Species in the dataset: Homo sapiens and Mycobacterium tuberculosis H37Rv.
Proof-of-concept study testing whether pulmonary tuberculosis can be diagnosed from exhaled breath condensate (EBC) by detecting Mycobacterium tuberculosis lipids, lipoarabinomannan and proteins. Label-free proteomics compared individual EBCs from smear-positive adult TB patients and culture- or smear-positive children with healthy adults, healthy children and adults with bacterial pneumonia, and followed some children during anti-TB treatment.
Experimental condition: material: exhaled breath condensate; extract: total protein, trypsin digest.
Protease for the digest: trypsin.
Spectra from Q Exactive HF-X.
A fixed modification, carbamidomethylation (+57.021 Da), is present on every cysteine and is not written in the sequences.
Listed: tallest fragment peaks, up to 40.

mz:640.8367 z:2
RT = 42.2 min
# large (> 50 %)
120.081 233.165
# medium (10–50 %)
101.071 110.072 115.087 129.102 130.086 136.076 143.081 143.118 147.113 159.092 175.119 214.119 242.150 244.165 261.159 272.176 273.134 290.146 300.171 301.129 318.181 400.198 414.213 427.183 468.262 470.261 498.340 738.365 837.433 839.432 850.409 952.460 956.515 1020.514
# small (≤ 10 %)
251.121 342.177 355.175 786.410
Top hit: FLGINNM(ox)LTNK
ID confidence: secure
Modifications: oxidation on M7 | Share of listed intensity explained: 42%
Marked peaks: imm(F) at 120.081, y1-H2O at 129.102, y1-NH3 at 130.086, y1 at 147.113, a2 at 233.165, b2 at 261.159, b3-H2O at 300.171, b3 at 318.181, internal INN at 342.177, y7-CH4SO at 786.410, y7 at 850.409, y9-CH4SO at 956.515, b9 at 1020.514